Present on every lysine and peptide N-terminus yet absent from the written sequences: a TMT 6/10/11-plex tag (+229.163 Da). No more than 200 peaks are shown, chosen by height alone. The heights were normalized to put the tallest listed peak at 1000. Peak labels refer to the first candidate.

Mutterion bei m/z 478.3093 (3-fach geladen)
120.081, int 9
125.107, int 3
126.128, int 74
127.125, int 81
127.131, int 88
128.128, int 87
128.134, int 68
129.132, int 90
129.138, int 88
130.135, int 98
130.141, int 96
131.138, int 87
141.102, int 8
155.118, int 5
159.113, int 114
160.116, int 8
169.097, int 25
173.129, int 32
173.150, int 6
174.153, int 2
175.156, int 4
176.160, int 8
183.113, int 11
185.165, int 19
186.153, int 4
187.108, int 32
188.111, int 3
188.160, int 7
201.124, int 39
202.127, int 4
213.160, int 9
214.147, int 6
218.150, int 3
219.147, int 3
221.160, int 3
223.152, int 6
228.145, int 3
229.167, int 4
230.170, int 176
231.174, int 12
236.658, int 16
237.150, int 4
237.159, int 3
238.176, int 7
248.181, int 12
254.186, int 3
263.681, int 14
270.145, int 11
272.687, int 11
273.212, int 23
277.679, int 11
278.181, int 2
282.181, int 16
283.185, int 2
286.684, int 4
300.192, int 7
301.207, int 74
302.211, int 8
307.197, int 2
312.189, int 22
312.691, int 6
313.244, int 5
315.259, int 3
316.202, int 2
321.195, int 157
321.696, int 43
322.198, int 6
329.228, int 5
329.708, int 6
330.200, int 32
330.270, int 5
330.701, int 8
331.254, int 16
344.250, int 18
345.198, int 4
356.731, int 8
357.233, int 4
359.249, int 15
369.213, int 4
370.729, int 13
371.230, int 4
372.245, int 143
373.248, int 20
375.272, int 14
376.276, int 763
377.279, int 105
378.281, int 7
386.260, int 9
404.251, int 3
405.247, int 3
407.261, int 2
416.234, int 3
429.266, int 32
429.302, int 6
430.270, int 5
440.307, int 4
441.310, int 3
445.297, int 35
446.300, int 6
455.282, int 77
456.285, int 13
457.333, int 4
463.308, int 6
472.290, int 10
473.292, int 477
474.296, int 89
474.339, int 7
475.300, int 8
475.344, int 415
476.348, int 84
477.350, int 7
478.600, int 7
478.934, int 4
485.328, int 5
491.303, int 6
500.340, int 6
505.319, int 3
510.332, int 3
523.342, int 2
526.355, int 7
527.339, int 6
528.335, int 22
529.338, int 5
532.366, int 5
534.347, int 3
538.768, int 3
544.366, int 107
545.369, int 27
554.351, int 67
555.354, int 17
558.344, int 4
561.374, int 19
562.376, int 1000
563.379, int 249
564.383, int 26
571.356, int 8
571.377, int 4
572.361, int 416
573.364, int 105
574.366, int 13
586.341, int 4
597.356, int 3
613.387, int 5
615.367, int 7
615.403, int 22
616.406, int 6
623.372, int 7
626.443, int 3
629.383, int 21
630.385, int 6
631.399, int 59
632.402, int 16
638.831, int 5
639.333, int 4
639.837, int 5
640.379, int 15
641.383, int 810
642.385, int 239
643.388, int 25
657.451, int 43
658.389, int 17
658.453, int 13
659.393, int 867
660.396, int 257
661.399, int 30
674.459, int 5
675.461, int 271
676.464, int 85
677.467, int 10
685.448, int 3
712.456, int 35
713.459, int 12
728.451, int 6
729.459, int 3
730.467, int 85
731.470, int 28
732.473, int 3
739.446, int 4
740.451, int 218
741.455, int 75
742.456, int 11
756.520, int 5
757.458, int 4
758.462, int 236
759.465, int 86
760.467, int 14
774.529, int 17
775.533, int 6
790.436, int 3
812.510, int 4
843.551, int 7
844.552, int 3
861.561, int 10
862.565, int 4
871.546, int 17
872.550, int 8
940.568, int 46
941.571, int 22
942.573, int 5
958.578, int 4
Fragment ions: y(1) +K (376.276), y(2) +V (475.344), y(2)(2+) (238.176), y(3) +S (562.376), y(4) +L (675.461), y(5) +V (774.529), y(6) +S (861.561), b(1) +A (301.207), b(2) +A (372.245), b(3) +T (473.292), b(4) +V (572.361), b(5) +S (659.393), b(6) +V (758.462), b(7) +L (871.546), b(8) +S (958.578), y(1)-NH3 (359.249), y(2)-H2O (457.333), y(3)-H2O (544.366), y(3)-H2O(2+) (272.687), y(4)-H2O (657.451), y(4)-H2O(2+) (329.228), y(5)-H2O (756.520), y(6)-H2O (843.551), y(9)-NH3(2+) (558.344), b(3)-H2O (455.282), b(4)-H2O (554.351), b(5)-H2O (641.383), b(6)-H2O (740.451), b(8)-H2O (940.568), a(1) (273.212), a(2) (344.250), a(3) (445.297), a(5) (631.399), a(6) (730.467), int. VS-CO (159.113), int. VS-H2O (169.097), int. TV-CO (173.129), int. TV-H2O (183.113), int. VL-CO (185.165), int. VS (187.108), int. TV (201.124), int. VL (213.160), int. SVL-H2O (282.181), int. SVL (300.192), whole tag (230.170), reporter ion (126.128), reporter ion (127.125), reporter ion (127.131), reporter ion (128.128), reporter ion (128.134), reporter ion (129.132), reporter ion (129.138), reporter ion (130.135), reporter ion (130.141), reporter ion (131.138), int. VS-CO M+1 (160.116), int. VS M+1 (188.111), int. TV M+1 (202.127), whole tag M+1 (231.174), int. SVL-H2O M+1 (283.185), b(1) M+1 (302.211), b(2) M+1 (373.248), y(1) M+1 (377.279), y(1) M+2 (378.281), a(3) M+1 (446.300), b(3)-H2O M+1 (456.285), b(3) M+1 (474.296), b(3) M+2 (475.300), y(2) M+1 (476.348), y(2) M+2 (477.350), y(3)-H2O M+1 (545.369), b(4)-H2O M+1 (555.354), y(3) M+1 (563.379), y(3) M+2 (564.383), b(4) M+1 (573.364), b(4) M+2 (574.366), a(5) M+1 (632.402), b(5)-H2O M+1 (642.385), b(5)-H2O M+2 (643.388), y(4)-H2O M+1 (658.453), b(5) M+1 (660.396), b(5) M+2 (661.399), y(4) M+1 (676.464), y(4) M+2 (677.467), a(6) M+1 (731.470), a(6) M+2 (732.473), b(6)-H2O M+1 (741.455), b(6)-H2O M+2 (742.456), b(6) M+1 (759.465), b(6) M+2 (760.467), y(5) M+1 (775.533), y(6)-H2O M+1 (844.552), y(6) M+1 (862.565), b(7) M+1 (872.550), b(8)-H2O M+1 (941.571), b(8)-H2O M+2 (942.573)
Candidate: AATVSVLSVK
Certainty: 0.99
Formula: C59[13C]8H119N13[15N]2O18 | Precursor error: -0.4 ppm | Cleavages seen: 9 of 9 | From protein: LD30995p (Dmel\CG10098, Q9VI64) | Residues the ladder does not order: none

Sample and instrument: The sample derives from Drosophila melanogaster. Conditions of this sample: run type: fraction series; strain: w1118; material: thorax (skeletal muscle), male; mixed conditions: age 1 week and 8 weeks; fraction: 7. Proteins were cut into peptides with trypsin. Which instrument and fragmentation? Orbitrap Fusion and HCD.